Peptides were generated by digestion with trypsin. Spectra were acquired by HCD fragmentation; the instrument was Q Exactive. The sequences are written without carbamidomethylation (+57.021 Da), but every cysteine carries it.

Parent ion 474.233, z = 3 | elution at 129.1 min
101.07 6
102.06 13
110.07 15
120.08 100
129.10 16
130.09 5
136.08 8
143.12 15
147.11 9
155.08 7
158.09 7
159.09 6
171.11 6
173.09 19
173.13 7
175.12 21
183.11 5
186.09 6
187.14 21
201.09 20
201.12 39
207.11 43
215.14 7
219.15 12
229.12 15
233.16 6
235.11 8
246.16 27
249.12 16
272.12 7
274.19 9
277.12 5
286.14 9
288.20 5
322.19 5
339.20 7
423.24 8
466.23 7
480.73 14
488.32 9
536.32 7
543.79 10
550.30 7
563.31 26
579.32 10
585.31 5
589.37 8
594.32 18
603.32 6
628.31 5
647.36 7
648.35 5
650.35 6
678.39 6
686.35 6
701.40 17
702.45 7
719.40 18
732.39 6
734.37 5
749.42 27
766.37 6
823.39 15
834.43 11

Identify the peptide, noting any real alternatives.
FEALHGYELDAR
Probability: 99%
Alternatives: none close

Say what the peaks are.
102.06 imm(E) | 110.07 imm(H) | 120.08 imm(F) | 136.08 imm(Y) | 158.09 y1-NH3 | 175.12 y1 | 246.16 y2 | 249.12 a2 | 277.12 b2 | 322.19 internal ALH | 480.73 y8++ | 628.31 y11-H2O++ | 766.37 y6 | 823.39 y7

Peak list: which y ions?
y1, y2, y6, y7 and y8.

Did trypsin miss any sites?
It has none.